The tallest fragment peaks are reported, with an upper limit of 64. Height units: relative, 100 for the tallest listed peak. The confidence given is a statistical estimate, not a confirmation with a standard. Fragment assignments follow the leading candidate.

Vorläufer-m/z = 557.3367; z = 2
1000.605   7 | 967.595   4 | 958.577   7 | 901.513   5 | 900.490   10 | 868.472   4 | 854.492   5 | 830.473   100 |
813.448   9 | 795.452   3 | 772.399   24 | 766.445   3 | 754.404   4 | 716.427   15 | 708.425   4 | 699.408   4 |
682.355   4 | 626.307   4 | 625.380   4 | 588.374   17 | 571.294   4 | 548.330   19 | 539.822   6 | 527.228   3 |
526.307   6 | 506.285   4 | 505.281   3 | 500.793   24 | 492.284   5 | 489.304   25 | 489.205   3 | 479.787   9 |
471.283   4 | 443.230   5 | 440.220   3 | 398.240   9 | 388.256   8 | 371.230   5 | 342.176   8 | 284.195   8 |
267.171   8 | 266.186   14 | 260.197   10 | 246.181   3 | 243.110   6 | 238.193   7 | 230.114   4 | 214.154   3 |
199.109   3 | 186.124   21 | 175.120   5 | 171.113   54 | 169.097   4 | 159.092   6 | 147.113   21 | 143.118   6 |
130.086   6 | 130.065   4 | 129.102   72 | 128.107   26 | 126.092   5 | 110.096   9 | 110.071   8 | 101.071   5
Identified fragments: 830.473 is y7, 129.102 is y1-H2O, 128.107 is a1, 489.304 is y4, 147.113 is y1, 548.330 is precursor-H2O 2+, 588.374 is y5, 716.427 is y6, 266.186 is b2-H2O, 260.197 is y2, 398.240 is b3, 479.787 is y8 2+, 813.448 is y7-NH3, 267.171 is b2-NH3, 388.256 is y3, 284.195 is b2, 342.176 is int NQV, 958.577 is y8, 130.086 is y1-NH3, 243.110 is int NQ, 371.230 is y3-NH3, 101.071 is imm Q, 699.408 is y6-NH3, 230.114 is int TQ
Shortlist:
#1 (ac)-LKNQVTQLK, probability 99%
Modifications: acetylation on the N-terminus
Mass error: +3.1 ppm
Cleavages seen: 8 of 8
Protein match: C-1-tetrahydrofolate synthase, cytoplasmic (MTHFD1, P11586)
Protein positions: 20-28
Measured neutral mass: 1112.659 Da
Order taken from the database: none

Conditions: Derived from Homo sapiens. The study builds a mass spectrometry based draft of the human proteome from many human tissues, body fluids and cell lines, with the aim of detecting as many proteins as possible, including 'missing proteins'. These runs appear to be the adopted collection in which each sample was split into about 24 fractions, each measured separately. Digestion enzyme: trypsin. The fragmentation method was HCD.